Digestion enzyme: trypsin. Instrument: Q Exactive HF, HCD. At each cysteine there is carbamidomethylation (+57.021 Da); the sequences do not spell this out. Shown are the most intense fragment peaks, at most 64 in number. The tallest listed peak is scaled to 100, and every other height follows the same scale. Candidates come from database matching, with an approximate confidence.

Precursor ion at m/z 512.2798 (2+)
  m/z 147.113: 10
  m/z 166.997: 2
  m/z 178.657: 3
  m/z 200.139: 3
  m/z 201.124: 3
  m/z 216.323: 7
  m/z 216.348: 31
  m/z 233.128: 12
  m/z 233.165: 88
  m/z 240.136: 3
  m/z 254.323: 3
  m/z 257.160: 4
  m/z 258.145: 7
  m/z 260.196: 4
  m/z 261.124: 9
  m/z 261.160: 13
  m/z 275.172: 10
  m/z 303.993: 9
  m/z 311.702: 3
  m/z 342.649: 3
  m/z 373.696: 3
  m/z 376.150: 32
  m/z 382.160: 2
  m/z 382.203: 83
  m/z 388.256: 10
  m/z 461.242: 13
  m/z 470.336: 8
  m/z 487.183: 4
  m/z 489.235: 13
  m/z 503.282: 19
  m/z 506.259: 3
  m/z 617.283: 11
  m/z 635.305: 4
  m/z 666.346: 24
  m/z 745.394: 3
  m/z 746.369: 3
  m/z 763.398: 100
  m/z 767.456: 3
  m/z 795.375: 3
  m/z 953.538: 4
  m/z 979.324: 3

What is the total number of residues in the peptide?
Residues: 8.

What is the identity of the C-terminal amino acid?
K, lysine.

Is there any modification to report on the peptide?
None to report.

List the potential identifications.
FLPYDIQK (confidence 99%)

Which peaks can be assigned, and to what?
147.113: y1+; 233.128: int(PY-CO); 233.165: a2+; 257.160: y2-H2O+; 258.145: y2-NH3+; 261.124: int(PY); 261.160: b2+; 275.172: y2+; 376.150: int(PYD); 382.203: y6++; 388.256: y3+; 489.235: int(LPYD); 503.282: y4+; 666.346: y5+; 745.394: y6-H2O+; 746.369: y6-NH3+; 763.398: y6+

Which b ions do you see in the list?
b2.

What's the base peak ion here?
You are looking at y6+ at m/z 763.398, which corresponds to the last 6 residues (PYDIQK), charge 1+.

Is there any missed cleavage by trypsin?
None were missed.